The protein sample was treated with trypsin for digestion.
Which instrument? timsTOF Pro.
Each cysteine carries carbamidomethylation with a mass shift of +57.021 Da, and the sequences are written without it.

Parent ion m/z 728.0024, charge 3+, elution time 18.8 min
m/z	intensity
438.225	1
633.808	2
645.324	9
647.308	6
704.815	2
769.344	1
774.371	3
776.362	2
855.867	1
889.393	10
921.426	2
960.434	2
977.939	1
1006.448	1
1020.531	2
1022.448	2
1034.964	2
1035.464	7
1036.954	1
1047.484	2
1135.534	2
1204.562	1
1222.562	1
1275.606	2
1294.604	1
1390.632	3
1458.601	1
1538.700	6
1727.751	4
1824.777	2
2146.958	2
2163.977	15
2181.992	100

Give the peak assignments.
645.324 -> y6+, 774.371 -> y7+ +E, 889.393 -> y8+ +D, 960.434 -> y9+ +A, 1047.484 -> y10+ +S, 1727.751 -> y17+, 977.939 -> y19++ +NL, 1006.448 -> y20++ +G, 1034.964 -> y21++ +G, 1020.531 -> b11+, 1135.534 -> b12+ +D, 1222.562 -> b13+ +S, 647.308 -> b14++ +A, 704.815 -> b15++ +D, 769.344 -> b16++ +E, 855.867 -> y17-NH3++, 438.225 -> b5-NH3+, 776.362 -> b8-NH3+, 1204.562 -> b13-H2O+, 1275.606 -> b14-H2O+, 1390.632 -> b15-H2O+, 2181.992 -> prec+

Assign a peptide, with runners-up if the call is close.
LGGNLNSHGGLDSADEGDINAR
Estimated confidence: 99%

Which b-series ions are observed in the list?
b11, b12, b13, b14, b15 and b16.